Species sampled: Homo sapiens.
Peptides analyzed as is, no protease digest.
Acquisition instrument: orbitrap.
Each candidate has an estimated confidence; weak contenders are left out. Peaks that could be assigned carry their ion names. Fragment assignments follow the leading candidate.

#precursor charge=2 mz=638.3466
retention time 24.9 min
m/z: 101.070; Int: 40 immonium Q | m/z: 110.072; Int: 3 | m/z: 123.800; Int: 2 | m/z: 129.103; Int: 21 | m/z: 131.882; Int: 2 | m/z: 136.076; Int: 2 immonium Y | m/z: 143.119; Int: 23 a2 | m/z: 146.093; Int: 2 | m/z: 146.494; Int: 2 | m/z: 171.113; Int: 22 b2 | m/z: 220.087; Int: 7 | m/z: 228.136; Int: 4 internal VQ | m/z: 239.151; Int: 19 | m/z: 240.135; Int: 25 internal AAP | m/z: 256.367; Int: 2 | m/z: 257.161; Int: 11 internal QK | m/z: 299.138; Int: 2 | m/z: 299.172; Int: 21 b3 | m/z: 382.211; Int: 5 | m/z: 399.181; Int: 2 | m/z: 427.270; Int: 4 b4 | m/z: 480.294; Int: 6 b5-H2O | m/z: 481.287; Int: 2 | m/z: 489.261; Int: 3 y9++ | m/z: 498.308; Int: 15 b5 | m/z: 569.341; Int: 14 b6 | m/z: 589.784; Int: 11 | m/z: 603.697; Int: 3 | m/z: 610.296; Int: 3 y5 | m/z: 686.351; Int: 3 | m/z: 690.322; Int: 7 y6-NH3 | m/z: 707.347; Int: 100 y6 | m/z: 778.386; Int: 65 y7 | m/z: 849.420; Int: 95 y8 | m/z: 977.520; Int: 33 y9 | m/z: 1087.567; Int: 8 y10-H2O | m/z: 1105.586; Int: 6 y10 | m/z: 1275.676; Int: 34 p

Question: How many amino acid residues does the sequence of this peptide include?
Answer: Its length is 12 residues.

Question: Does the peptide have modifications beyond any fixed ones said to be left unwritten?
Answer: No, none.

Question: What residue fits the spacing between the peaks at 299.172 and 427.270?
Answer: Taking the difference yields 128.098, in agreement with lysine (K), residue mass 128.095.

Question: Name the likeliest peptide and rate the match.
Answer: AVQKAAPGSQRY
Posterior probability: 99%

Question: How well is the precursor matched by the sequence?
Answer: The calculated m/z comes out at 638.3438, for an error of +4.3 ppm.

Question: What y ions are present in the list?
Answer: y5, y6, y7, y8, y9 and y10.

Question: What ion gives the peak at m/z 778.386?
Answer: The signal at m/z 778.386 is annotated y7: the last 7 residues (APGSQRY), charge 1+.